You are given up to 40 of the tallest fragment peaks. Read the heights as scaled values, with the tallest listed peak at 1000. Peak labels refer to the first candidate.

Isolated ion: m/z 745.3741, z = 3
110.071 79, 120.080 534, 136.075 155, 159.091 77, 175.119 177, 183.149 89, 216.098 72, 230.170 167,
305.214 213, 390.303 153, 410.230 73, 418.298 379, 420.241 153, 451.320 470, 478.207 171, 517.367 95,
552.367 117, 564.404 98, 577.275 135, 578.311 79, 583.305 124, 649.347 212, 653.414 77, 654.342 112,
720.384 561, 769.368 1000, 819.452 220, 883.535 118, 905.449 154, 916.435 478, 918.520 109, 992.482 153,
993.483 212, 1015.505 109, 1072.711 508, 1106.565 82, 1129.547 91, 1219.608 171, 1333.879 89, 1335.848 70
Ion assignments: {"y1": 175.119, "y4": 478.207, "y5": 577.275, "y8": 905.449, "y9": 992.482, "y11": 1219.608, "b1": 420.241, "b2": 583.305, "b3": 654.342, "b4": 769.368, "b5": 916.435, "b6": 1015.505, "b7": 1129.547, "internal TN": 216.098, "F immonium": 120.080, "Y immonium": 136.075, "intact tag": 305.214}
First choice: [TMTpro]-DYADFVNLSTNLVGMDR, high
Calculated monoisotopic mass: 2233.1010 Da | Mass error: -0.2 ppm | Explained intensity: 49% | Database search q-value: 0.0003 | Organism: Mus musculus | Measured neutral mass: 2233.100 Da | Order not fixed by the main ion series: T10-L12, G14-D16

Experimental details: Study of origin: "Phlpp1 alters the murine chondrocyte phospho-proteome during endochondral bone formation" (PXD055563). The material is from Mus musculus. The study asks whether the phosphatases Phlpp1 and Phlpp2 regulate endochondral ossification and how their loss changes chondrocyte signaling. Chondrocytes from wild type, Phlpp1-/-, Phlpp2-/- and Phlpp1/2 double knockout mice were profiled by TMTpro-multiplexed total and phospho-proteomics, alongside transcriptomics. Conditions of this sample: material: chondrocytes; extract: total protein (unenriched); fraction: 06. Digestion of the proteins employed trypsin. The peptides were measured on Orbitrap Fusion Lumos.